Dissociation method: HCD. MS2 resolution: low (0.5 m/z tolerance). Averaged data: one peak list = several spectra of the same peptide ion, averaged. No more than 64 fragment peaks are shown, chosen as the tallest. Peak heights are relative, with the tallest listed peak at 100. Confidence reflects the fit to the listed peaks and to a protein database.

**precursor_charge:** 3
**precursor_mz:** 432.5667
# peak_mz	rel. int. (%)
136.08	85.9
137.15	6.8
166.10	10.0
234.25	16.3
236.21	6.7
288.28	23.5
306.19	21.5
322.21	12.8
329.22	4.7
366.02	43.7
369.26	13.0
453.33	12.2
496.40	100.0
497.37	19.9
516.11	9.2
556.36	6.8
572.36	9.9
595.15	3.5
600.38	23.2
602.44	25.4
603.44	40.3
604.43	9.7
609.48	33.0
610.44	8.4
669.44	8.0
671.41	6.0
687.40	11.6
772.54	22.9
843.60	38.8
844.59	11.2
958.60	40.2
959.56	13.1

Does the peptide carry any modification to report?
No reportable modification.

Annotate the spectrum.
y2 +IR: 288.28
y4 +HA: 496.40
y5 +I: 609.48
y6 +Y: 772.54
y7 +A: 843.60
y8 +D: 958.60
y9(3+) +H: 366.02
b4: 453.33
b6 +AY: 687.40
b6-H2O: 669.44
imm. Y: 136.08
y4 iso1: 497.37
y5 iso1: 610.44
y7 iso1: 844.59
y8 iso1: 959.56

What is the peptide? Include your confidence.
SIHDAYIHAIR
Confidence in the match: almost certain
Competing matches: nothing close

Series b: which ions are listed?
b4 and b6.

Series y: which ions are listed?
y2, y4, y5, y6, y7, y8 and y9.

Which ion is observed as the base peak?
The peak at m/z 496.40 is the ion y4, which here means the last 4 residues (HAIR), charge 1+.